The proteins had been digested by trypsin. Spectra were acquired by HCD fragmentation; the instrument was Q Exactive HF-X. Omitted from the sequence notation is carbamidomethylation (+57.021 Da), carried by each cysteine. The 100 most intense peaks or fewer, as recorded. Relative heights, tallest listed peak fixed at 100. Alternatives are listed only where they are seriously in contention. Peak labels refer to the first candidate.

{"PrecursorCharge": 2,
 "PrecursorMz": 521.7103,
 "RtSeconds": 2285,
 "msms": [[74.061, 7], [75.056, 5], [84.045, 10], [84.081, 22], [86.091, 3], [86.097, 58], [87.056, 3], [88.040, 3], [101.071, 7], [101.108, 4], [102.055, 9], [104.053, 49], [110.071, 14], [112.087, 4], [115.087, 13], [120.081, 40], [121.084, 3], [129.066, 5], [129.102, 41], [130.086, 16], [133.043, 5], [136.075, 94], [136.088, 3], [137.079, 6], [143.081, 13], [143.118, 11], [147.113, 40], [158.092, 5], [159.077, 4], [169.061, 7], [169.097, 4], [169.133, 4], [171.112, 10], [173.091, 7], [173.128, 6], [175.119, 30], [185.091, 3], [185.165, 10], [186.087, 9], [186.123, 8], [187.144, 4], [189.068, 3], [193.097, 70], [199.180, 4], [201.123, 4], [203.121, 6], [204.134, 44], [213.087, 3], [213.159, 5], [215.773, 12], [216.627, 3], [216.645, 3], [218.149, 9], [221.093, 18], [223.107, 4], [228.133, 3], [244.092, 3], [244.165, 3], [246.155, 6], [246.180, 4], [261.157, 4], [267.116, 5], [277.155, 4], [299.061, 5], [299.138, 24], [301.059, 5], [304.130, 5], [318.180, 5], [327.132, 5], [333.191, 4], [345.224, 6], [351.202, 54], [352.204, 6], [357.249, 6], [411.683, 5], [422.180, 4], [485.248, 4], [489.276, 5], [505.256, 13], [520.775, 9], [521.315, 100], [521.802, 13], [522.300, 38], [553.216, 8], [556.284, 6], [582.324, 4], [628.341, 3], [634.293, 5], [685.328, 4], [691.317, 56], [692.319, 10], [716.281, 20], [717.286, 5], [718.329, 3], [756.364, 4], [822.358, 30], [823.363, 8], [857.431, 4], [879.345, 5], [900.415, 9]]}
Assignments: y1+ at 175.119, y3+ at 422.180, y4+ at 553.216, y5+ at 716.281, y6+ at 879.345, b2+ at 327.132, y1-NH3+ at 158.092, a2+ at 299.138, imm(M) at 104.053, imm(R-NH3) at 112.087, imm(C(cam)) at 133.043, imm(Y) at 136.075, imm(Y) isotope at 137.079, y5+ isotope at 717.286
Matches:
1. YYYMCSR - 95%
Molecular formula: C46H63N11O13S2
Monoisotopic mass: 1041.4048 Da
Mass error: +1.2 ppm
Matched intensity: 20%
Measured neutral mass: 1041.406 Da